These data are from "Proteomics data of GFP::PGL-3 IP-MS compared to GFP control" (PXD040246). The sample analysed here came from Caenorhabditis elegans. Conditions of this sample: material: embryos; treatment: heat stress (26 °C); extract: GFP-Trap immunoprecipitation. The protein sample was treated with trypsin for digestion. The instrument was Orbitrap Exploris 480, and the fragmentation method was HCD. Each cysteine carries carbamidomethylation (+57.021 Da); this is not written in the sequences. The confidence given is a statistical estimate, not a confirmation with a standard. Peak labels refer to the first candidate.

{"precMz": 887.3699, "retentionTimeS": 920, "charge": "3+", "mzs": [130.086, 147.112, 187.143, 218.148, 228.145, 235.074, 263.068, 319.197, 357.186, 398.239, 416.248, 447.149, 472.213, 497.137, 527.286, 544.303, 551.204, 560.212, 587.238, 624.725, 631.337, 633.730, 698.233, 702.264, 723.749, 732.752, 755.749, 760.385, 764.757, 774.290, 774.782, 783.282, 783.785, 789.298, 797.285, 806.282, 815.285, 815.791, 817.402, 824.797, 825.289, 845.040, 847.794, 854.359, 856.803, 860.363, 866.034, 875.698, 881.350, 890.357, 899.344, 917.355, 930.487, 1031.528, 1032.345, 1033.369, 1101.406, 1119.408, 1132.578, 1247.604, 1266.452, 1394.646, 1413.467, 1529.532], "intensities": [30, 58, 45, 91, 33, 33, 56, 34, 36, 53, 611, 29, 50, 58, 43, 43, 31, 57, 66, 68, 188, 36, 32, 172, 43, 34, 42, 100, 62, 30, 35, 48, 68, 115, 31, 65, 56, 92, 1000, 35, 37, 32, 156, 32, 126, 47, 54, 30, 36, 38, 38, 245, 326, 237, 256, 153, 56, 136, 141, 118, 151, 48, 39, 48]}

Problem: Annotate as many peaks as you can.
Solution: 147.112 y1, 218.148 y2, 319.197 y3, 416.248 y4, 544.303 y5, 631.337 y6, 760.385 y7, 817.402 y8, 930.487 y9, 1031.528 y10, 1132.578 y11, 1247.604 y12, 1394.646 y13, 228.145 b2, 357.186 b3, 472.213 b4, 587.238 b5, 702.264 b6, 789.298 b7, 917.355 b8, 1119.408 b10, 560.212 b10++, 1266.452 b11, 633.730 b11++, 1413.467 b12, 764.757 b13++, 815.285 b14++, 130.086 y1-NH3, 398.239 y4-H2O, 527.286 y5-NH3, 899.344 b8-H2O, 1101.406 b10-H2O, 551.204 b10-H2O++, 624.725 b11-H2O++, 698.233 b12-H2O++, 755.749 b13-H2O++, 806.282 b14-H2O++, 856.803 b15-H2O++, 866.034 prec-CH4SO+++, 235.074 int SM[Oxidation], 263.068 int M[Oxidation]D, 497.137 int DSM[Oxidation]M[Oxidation], 815.791 b14++ isotope

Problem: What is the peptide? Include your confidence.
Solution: RAEDDDSQDSM[Oxidation]M[Oxidation]DTTIGESQPTAK (prob. 0.99)

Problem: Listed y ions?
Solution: y1, y2, y3, y4, y5, y6, y7, y8, y9, y10, y11, y12 and y13.